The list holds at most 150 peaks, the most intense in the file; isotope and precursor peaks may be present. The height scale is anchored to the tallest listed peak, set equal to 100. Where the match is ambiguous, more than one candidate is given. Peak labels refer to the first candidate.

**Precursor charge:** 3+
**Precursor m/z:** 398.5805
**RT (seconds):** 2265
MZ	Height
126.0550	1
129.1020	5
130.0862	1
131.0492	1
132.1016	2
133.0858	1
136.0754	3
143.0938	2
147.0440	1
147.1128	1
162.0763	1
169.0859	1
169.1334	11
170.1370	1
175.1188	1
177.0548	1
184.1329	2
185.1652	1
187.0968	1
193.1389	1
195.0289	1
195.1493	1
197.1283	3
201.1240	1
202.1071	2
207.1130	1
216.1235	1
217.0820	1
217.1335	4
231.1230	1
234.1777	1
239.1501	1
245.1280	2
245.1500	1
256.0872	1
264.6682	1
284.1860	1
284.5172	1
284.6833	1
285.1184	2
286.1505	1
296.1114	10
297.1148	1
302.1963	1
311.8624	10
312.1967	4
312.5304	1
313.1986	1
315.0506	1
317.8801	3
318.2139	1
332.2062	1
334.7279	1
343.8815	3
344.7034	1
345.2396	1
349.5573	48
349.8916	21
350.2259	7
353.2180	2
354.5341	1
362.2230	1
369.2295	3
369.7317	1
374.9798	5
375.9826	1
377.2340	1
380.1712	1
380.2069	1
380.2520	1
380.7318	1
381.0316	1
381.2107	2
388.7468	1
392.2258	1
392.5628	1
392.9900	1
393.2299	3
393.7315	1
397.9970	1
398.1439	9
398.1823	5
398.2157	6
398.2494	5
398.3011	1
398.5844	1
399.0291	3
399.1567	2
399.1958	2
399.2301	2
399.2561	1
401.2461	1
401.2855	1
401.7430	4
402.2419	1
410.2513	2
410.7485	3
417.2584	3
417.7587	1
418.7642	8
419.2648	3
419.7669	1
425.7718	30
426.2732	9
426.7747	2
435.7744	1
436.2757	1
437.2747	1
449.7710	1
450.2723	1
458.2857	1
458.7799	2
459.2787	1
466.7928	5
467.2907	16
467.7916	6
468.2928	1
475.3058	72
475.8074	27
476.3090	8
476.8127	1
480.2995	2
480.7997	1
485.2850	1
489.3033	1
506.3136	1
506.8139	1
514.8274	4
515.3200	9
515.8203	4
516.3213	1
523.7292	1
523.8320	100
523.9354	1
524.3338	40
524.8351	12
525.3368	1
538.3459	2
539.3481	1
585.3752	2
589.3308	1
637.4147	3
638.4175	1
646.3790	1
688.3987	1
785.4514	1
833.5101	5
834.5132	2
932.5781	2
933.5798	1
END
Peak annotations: 132.1016 = y1+, 169.1334 = PV-CO internal, 170.1370 = PV-CO internal isotope, 197.1283 = PV internal, 217.1335 = a2+, 245.1280 = b2+, 284.1860 = y7+++, 313.1986 = VGR internal, 349.5573 = y9+++, 349.8916 = y9+++ isotope, 350.2259 = y9+++ 2nd isotope, 388.7468 = y6-NH3++, 401.2855 = y3+, 410.2513 = PVGR internal, 417.2584 = y7-NH3++, 417.7587 = y7-NH3++ isotope, 425.7718 = y7++, 426.2732 = y7++ isotope, 426.7747 = y7++ 2nd isotope, 466.7928 = y8-NH3++, 475.3058 = y8++, 475.8074 = y8++ isotope, 476.3090 = y8++ 2nd isotope, 476.8127 = y8++ 3rd isotope, 515.3200 = y9-NH3++, 515.8203 = y9-NH3++ isotope, 516.3213 = y9-NH3++ 2nd isotope, 523.8320 = y9++, 524.3338 = y9++ isotope, 524.8351 = y9++ 2nd isotope, 525.3368 = y9++ 3rd isotope, 538.3459 = y4+, 539.3481 = y4+ isotope, 637.4147 = y5+, 638.4175 = y5+ isotope, 646.3790 = PVGRVH internal, 833.5101 = y7-NH3+, 834.5132 = y7-NH3+ isotope, 932.5781 = y8-NH3+, 933.5798 = y8-NH3+ isotope
Ranked matches:
#1 FPVGRVHRLL | 0.99
Formula: C56H92N18O11 | Calculated mass: 1192.7193 Da | Precursor mass error: +0.3 ppm | Bonds covered: 7 of 9 | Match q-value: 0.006 | Neutral mass: 1192.720 Da | Stretches of unproven order: G4-R5, R8-L9

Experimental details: organism=Homo sapiens. W6/32 immunoprecipitation of MHC class I from CHAPS lysates, TFA elution, split onto C18 Sep-Pak with 5/20/35/50% ACN or sequential elution, C18 desalting; nanoLC (EASY-nLC 1200, C18-AQ, 44 min) on Orbitrap Exploris 480 / Q Exactive, DDA. Conditions of this sample: strain: LP-1; material: cell line MHC class I immunopeptides; extract: 35% acetonitrile C18 elution. Sample preparation did not include digestion with a protease. The peptide ions were fragmented by HCD.